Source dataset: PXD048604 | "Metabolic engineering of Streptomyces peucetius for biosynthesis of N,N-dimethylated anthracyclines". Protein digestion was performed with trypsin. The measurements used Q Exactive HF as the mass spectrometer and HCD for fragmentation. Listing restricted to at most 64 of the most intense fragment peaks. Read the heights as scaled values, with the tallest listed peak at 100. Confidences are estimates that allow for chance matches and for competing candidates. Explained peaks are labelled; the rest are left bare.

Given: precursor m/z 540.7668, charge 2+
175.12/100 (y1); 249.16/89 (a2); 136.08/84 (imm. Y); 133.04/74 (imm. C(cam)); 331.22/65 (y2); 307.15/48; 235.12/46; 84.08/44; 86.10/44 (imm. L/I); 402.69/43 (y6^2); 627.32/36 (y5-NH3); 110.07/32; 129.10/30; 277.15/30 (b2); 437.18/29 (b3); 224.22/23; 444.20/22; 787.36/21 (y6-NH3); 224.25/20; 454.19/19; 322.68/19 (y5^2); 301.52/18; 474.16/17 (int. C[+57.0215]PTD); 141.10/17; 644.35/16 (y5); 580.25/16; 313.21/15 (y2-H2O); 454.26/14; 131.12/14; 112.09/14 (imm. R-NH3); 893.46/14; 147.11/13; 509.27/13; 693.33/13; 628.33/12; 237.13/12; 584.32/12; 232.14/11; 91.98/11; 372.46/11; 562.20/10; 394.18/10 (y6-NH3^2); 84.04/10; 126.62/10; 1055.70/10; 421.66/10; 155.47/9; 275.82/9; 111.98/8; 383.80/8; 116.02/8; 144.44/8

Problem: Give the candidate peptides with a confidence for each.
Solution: YLC[+57.0215]PTDRR (90%)

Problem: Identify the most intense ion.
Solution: The ion at m/z 175.12 is y1, corresponding to the last residue (R), charge 1+.

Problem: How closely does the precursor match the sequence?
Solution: The calculated m/z equals 540.7664; accordingly, the error equals +0.8 ppm.

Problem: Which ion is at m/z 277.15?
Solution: The signal at m/z 277.15 corresponds to b2, namely the first 2 residues (YL), charge 1+.

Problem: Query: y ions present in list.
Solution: y1, y2, y5 and y6.